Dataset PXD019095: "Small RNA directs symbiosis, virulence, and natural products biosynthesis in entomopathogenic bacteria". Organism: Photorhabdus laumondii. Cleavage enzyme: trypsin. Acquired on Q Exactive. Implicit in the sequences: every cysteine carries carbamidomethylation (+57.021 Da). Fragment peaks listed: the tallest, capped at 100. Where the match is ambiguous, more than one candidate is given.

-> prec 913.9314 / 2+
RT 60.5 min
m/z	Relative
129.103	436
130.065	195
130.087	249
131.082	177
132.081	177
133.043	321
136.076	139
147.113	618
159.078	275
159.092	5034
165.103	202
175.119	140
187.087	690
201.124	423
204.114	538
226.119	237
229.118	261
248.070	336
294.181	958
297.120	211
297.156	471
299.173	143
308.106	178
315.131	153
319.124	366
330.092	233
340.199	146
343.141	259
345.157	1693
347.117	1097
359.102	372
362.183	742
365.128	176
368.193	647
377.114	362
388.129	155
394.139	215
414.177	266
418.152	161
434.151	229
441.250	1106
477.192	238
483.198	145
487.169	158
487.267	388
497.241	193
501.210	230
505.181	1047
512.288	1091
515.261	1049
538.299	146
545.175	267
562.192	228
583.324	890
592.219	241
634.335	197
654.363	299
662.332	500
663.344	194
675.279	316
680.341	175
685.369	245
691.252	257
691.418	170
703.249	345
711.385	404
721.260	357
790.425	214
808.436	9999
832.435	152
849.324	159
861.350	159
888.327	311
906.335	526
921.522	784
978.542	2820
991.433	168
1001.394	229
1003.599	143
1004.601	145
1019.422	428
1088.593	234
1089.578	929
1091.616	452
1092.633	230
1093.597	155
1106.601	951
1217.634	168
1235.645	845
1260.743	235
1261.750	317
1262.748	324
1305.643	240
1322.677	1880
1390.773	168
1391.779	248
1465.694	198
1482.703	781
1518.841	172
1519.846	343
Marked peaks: 147.11 is y1; 294.18 is y2; 441.25 is y3; 512.29 is y4; 583.32 is y5; 654.36 is y6; 711.39 is y7; 808.44 is y8; 921.52 is y9; 978.54 is y10; 1106.60 is y11; 1235.65 is y12; 1322.68 is y13; 1482.70 is y14; 159.08 is b2; 345.16 is b3; 592.22 is b5; 721.26 is b6; 849.32 is b7; 906.34 is b8; 1019.42 is b9; 129.10 is y1-H2O; 130.09 is y1-NH3; 1089.58 is y11-NH3; 1217.63 is y12-H2O; 1305.64 is y13-NH3; 703.25 is b6-H2O; 888.33 is b8-H2O; 131.08 is a2; 991.43 is a9; 226.12 is PGA internal; 248.07 is CS internal; 297.12 is EQG-H2O internal; 297.16 is PGAA internal; 299.17 is QGL internal; 315.13 is EQG internal; 319.12 is WC-CO internal; 347.12 is WC internal; 359.10 is CSE-H2O internal; 368.19 is PGAAA internal; 377.11 is CSE internal; 418.15 is AWC internal; 434.15 is WCS internal; 505.18 is AWCS internal; 515.26 is PGAAAF internal; 133.04 is imm. C(cam); 159.09 is imm. W
Possible sequences:
1) SAWCSEQGLPGAAAFFK, 99%
Mods: only the fixed ones
Elemental formula: C83H119N21O24S
Calculated mass: 1825.8458 Da
Precursor error: +1.4 ppm
Matched intensity: 76%
From protein: Ferritin (ftnA, A0A6L9JW57)
Species: Photorhabdus laumondii
Neutral mass: 1825.848 Da
Termini: one end was not made by the enzyme
Order taken from the database: S1-A2